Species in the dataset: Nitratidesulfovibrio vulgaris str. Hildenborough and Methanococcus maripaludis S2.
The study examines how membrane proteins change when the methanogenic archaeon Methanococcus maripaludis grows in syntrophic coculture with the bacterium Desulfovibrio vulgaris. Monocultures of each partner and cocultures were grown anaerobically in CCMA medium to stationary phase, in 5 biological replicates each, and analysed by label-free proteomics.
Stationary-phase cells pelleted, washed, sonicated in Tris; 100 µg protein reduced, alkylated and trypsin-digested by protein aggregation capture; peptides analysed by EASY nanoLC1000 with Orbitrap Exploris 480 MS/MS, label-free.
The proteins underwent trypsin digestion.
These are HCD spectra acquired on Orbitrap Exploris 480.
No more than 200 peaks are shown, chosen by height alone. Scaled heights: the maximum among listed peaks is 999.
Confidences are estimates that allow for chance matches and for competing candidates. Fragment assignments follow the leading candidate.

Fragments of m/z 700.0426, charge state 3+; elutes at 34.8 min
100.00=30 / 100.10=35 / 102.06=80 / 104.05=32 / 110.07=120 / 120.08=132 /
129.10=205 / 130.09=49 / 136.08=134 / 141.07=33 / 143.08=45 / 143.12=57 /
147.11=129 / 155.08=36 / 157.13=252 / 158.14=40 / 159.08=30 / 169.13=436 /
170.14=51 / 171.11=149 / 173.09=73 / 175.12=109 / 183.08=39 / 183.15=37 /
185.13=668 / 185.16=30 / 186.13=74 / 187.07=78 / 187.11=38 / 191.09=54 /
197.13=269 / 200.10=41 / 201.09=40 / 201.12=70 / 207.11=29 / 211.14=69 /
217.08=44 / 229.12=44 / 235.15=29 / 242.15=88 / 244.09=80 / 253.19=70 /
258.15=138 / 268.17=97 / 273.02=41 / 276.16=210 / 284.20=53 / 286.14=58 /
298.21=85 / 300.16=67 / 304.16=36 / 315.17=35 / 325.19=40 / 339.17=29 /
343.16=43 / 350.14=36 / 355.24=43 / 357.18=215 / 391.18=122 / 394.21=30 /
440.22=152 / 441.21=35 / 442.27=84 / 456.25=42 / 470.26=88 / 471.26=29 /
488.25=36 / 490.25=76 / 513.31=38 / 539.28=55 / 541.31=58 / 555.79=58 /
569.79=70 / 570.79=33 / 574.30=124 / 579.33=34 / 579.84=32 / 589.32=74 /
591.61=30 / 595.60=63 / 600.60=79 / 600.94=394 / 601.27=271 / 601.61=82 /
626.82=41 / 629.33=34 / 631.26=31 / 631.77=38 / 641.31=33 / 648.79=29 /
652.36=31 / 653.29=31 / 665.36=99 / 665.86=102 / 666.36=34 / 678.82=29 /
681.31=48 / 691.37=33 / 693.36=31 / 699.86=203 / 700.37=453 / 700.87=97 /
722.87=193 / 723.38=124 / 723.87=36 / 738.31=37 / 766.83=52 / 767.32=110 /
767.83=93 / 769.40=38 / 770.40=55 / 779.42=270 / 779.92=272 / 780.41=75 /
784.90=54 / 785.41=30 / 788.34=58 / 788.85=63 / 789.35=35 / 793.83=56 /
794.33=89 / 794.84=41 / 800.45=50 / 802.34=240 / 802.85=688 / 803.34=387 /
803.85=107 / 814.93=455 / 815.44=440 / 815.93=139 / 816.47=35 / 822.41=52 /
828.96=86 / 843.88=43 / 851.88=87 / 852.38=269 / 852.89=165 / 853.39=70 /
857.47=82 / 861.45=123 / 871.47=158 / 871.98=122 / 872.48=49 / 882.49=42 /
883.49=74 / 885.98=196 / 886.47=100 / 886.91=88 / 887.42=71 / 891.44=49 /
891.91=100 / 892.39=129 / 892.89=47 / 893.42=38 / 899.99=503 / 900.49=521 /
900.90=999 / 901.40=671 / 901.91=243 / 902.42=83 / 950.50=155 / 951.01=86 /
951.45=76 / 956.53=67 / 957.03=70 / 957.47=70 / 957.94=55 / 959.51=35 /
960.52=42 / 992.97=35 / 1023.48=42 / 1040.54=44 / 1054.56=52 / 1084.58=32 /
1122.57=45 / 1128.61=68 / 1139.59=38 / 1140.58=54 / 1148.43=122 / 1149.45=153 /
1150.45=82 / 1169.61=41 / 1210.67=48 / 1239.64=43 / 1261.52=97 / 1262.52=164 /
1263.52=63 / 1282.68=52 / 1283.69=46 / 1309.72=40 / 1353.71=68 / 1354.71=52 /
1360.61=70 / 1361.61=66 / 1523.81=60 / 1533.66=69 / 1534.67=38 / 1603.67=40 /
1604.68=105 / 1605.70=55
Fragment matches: y17^2 13C 900.49, y17^2 899.99, y15^2 814.93, y15^2 13C 815.44, y14^2 13C 779.92, y14^2 779.42, b4 357.18, y2 276.16, y1-18 129.10, y13^2 722.87, y16^2 871.47, y15^2 13C2 815.93, y2-18 258.15, y1 147.11, y13^2 13C 723.38, y3 391.18, y12^2 13C 665.86, y12^2 665.36, b5 470.26, int. GLA 242.15, int. LAL 298.21, a5 442.27, E immonium 102.06, int. GDA 244.09, b2 187.07, y4 490.25, y14^2 13C2 780.41, y5 589.32, y18^2 13C 957.03, y18^2 956.53, b3 300.16, b6 541.31, int. DIG 286.14, y14-18^2 770.40, int. IGL 284.20, y1-17 130.09, int. IGLA 355.24, a6 513.31, y13^2 13C2 723.87, y10^2 579.33, y12^2 13C2 666.36, y10^2 13C 579.84, a2 159.08, b5 13C 471.26, b4-18 339.17
Suggested sequence: ADIGLALDGDADRLIVVDEK
How sure: almost certain
Other candidates: -
Modifications: none
Chemical formula: C90H152N24O33
Monoisotopic mass: 2097.0954 Da
Mass error: +5.1 ppm
Protein match: Phosphoglucosamine mutase (glmM, Q72CK1)
Position in protein: 237-256
Neutral mass: 2097.106 Da
Order not shown by the fragments: A1-D2, G9-D10, A11-I15